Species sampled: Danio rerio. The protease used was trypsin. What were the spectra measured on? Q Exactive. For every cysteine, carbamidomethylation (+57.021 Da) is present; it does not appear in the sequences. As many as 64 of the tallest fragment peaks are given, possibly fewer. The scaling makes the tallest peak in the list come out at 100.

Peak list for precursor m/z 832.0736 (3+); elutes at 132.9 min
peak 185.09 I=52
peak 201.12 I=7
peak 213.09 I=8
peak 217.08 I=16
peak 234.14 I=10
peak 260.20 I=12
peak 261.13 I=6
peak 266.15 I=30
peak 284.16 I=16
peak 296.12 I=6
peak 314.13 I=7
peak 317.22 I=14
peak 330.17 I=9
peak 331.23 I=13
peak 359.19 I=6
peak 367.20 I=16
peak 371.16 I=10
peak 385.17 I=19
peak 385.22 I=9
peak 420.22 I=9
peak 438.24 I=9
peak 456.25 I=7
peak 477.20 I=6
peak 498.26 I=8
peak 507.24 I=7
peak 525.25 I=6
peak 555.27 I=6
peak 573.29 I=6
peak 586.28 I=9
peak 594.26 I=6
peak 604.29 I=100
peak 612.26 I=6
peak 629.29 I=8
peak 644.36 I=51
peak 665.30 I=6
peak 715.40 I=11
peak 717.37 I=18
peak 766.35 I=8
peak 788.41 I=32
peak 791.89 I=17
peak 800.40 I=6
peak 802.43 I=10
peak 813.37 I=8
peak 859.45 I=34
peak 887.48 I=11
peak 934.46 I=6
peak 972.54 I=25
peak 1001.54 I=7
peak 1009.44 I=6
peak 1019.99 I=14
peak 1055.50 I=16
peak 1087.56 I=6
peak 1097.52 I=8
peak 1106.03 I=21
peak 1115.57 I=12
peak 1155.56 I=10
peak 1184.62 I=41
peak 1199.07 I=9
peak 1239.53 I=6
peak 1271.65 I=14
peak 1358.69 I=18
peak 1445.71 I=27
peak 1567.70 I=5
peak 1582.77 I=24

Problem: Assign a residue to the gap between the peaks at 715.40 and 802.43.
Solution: The spacing comes out at 87.03. That corresponds to serine (S), residue mass 87.03.

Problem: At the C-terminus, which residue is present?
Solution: Lysine, symbol K.

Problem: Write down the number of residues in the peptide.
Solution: It contains 26 residues.

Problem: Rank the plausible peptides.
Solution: PSVTAGDNAVHSSSPDLGSAPSEALK
Probability: 99%

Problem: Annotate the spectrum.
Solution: 185.09 (b2) | 201.12 (internal-VT) | 213.09 (internal-PD) | 260.20 (y2) | 266.15 (b3-H2O) | 284.16 (b3) | 296.12 (internal-PSE-H2O) | 314.13 (internal-PSE) | 331.23 (y3) | 359.19 (internal-SVTA) | 367.20 (b4-H2O) | 438.24 (b5-H2O) | 456.25 (b5) | 498.26 (internal-PSEAL) | 525.25 (b11++) | 644.36 (y6) | 715.40 (y7) | 791.89 (y16++) | 802.43 (y8) | 813.37 (b9) | 859.45 (y9) | 972.54 (y10) | 1019.99 (y21++) | 1055.50 (y22++) | 1087.56 (y11) | 1097.52 (y23-NH3++) | 1106.03 (y23++) | 1155.56 (y24++) | 1184.62 (y12) | 1199.07 (y25++) | 1271.65 (y13) | 1358.69 (y14) | 1445.71 (y15) | 1582.77 (y16)
Another precursor seems to contribute: SELM(ox)ANNVALPSADSK, charge 2, m/z 831.91; its peaks: 217.08 (b2) | 234.14 (y2) | 330.17 (b3) | 477.20 (b4) | 507.24 (y5) | 604.29 (y6) | 788.41 (y8) | 887.48 (y9) | 1115.57 (y11)